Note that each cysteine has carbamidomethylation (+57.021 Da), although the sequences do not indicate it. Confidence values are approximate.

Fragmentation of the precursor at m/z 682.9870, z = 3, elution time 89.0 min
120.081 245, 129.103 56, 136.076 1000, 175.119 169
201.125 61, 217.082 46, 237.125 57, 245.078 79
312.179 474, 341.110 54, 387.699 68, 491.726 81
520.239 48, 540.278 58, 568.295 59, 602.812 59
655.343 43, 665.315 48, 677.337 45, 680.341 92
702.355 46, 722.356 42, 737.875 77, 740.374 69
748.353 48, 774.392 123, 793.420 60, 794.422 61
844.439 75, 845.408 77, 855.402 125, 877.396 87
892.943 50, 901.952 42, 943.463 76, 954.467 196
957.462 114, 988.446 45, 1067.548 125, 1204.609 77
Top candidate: EVESQLNELQEDLESER
Conf.: 0.90
Other contenders: nothing close
Mods: none | Chemical formula: C83H135N23O37 | Monoisotopic mass: 2045.9389 Da | Mass error: +0.1 ppm | Matched intensity: 11% | Cleavages seen: 5 of 16 | Measured neutral mass: 2045.939 Da
Annotation:
120.081 245 "none", 129.103 56 "none", 136.076 1000 "none", 175.119 169 "y1"
201.125 61 "a2", 217.082 46 "none", 237.125 57 "none", 245.078 79 "none"
312.179 474 "none", 341.110 54 "none", 387.699 68 "none", 491.726 81 "none"
520.239 48 "y4", 540.278 58 "none", 568.295 59 "none", 602.812 59 "none"
655.343 43 "none", 665.315 48 "none", 677.337 45 "none", 680.341 92 "none"
702.355 46 "none", 722.356 42 "none", 737.875 77 "none", 740.374 69 "none"
748.353 48 "y6", 774.392 123 "none", 793.420 60 "none", 794.422 61 "none"
844.439 75 "none", 845.408 77 "y14^2", 855.402 125 "none", 877.396 87 "y7"
892.943 50 "none", 901.952 42 "none", 943.463 76 "none", 954.467 196 "none"
957.462 114 "none", 988.446 45 "none", 1067.548 125 "none", 1204.609 77 "none"

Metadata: Digestion was done with trypsin. Measurements were performed with Q Exactive HF as the instrument.